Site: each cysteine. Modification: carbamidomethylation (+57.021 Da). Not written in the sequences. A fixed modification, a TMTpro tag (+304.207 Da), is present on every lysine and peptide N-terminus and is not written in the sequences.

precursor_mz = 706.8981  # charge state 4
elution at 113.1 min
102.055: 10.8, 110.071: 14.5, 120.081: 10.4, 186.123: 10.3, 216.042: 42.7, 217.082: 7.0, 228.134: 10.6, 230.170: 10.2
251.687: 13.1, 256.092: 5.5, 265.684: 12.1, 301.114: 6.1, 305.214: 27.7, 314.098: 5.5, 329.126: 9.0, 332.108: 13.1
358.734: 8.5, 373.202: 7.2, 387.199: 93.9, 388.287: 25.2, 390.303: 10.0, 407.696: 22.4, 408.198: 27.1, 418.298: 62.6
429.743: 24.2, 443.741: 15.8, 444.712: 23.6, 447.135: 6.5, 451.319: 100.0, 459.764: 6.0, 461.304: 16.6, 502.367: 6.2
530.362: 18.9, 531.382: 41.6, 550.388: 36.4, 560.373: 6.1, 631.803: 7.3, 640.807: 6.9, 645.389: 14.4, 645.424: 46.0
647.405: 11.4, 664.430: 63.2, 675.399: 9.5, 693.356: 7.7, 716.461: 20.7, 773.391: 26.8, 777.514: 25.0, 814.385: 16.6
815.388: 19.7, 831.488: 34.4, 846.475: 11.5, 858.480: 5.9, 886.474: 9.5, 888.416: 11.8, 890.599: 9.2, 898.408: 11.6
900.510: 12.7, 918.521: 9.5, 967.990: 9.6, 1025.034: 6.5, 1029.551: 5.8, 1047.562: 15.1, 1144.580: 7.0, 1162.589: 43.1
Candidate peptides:
1. IINADSEDPKY[Phospho]IINVK | 99%
Calculated monoisotopic mass: 2823.5605 Da | Bond coverage: 14 of 15 | Neutral mass: 2823.563 Da | Order not shown by the fragments: P9-K10
Annotation: y1 451.319, y3 664.430, b1 418.298, b3 645.424, b8 1162.589, Imm-Y(ph) 216.042, b2 531.382, y2 550.388, b5 831.488, whole tag 305.214, internal PKY[Phospho] 773.391, y4 777.514, b4 716.461, internal PK 530.362, b7 1047.562, internal DPK 645.389, internal DSE 332.108, b6-H2O 900.510, internal DPKY[Phospho] 888.416, b10²⁺ 846.475, y3-NH3 647.405, Imm-E 102.055, internal IN 228.134, a1 390.303, b11²⁺ 967.990, internal PKY[Phospho]I 886.474, b6 918.521, y5 890.599, b8-H2O 1144.580, internal SE 217.082, internal DSED 447.135, internal PK-CO 502.367, internal NAD 301.114, b7-H2O 1029.551, internal DSE-H2O 314.098

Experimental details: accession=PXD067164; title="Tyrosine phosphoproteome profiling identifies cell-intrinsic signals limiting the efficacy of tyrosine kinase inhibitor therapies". Biological source: Homo sapiens. Enzyme: trypsin. For these measurements the instrument was Orbitrap Exploris 480 and fragmentation was done by HCD.